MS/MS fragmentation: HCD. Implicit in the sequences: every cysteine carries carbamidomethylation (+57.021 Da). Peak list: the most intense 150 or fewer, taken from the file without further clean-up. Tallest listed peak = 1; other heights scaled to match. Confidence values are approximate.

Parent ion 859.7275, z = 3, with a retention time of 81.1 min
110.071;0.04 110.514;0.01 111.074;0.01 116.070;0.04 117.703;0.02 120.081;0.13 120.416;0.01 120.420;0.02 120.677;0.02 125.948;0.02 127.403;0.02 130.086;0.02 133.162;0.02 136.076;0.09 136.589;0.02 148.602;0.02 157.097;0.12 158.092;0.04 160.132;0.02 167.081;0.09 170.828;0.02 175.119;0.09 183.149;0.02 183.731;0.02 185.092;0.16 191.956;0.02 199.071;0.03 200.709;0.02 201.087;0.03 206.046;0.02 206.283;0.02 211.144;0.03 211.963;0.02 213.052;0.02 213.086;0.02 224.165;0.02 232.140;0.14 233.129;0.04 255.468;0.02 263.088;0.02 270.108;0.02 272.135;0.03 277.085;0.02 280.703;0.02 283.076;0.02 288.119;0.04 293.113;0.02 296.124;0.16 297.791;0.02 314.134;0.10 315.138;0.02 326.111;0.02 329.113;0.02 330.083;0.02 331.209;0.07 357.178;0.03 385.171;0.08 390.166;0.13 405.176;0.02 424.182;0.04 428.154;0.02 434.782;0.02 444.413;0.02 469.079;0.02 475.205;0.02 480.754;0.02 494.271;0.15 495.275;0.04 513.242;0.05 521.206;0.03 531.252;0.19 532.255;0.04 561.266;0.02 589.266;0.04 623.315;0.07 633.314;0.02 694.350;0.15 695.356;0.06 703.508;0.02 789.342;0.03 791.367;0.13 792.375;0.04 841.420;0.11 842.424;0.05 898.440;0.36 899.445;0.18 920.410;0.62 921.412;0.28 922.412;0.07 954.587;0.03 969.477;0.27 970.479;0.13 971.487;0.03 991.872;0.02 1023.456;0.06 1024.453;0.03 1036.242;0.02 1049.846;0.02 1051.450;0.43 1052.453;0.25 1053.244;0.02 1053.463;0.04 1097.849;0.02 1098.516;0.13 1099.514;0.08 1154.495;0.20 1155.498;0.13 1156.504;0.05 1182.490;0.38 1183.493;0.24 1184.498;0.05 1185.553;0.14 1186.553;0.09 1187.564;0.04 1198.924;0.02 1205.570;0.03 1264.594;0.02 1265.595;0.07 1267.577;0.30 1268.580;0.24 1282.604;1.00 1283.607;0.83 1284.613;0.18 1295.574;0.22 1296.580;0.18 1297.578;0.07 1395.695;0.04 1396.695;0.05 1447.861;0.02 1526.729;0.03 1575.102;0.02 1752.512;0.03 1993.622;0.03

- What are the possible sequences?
    RDTASPYEMMLPSEAGFAEYVGR: 99%

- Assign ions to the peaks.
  {"175.119": "y1", "232.140": "y2", "331.209": "y3", "494.271": "y4", "623.315": "y5", "694.350": "y6", "841.420": "y7", "898.440": "y8", "969.477": "y9", "1098.516": "y10", "1185.553": "y11", "1282.604": "y12", "1395.695": "y13", "1526.729": "y14", "272.135": "b2", "531.252": "b5", "791.367": "b7", "920.410": "b8", "1051.450": "b9", "1182.490": "b10", "1295.574": "b11", "158.092": "y1-NH3", "1264.594": "y12-H2O", "513.242": "b5-H2O", "1023.456": "a9", "1154.495": "a10", "1267.577": "a11", "157.097": "internal VG", "167.081": "internal SP-H2O", "183.149": "internal LP-CO", "185.092": "internal SP", "201.087": "internal EA", "211.144": "internal LP", "263.088": "internal MM", "270.108": "internal DTA-H2O", "288.119": "internal DTA", "293.113": "internal YE", "296.124": "internal PSE-H2O", "314.134": "internal PSE", "357.178": "internal TASP", "385.171": "internal PSEA", "390.166": "internal PYE", "405.176": "internal EAGF", "521.206": "internal PYEM", "120.081": "immonium F", "136.076": "immonium Y", "315.138": "internal PSE M+1", "495.275": "y4 M+1", "532.255": "b5 M+1", "695.356": "y6 M+1", "792.375": "b7 M+1", "842.424": "y7 M+1", "899.445": "y8 M+1", "921.412": "b8 M+1", "922.412": "b8 M+2", "970.479": "y9 M+1", "971.487": "y9 M+2", "1024.453": "a9 M+1", "1052.453": "b9 M+1", "1053.463": "b9 M+2", "1099.514": "y10 M+1", "1155.498": "a10 M+1", "1156.504": "a10 M+2", "1183.493": "b10 M+1", "1184.498": "b10 M+2", "1186.553": "y11 M+1", "1187.564": "y11 M+2", "1268.580": "a11 M+1", "1283.607": "y12 M+1", "1284.613": "y12 M+2", "1296.580": "b11 M+1", "1297.578": "b11 M+2", "1396.695": "y13 M+1"}

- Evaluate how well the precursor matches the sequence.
  Theoretical m/z = 859.7298, thus error = -2.7 ppm.

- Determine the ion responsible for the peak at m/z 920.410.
  m/z 920.410 is labelled b8, which refers to the first 8 residues (RDTASPYE), charge 1+.

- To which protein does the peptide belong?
  Thiosulfate sulfurtransferase (TST, Q16762), residues 65 to 87.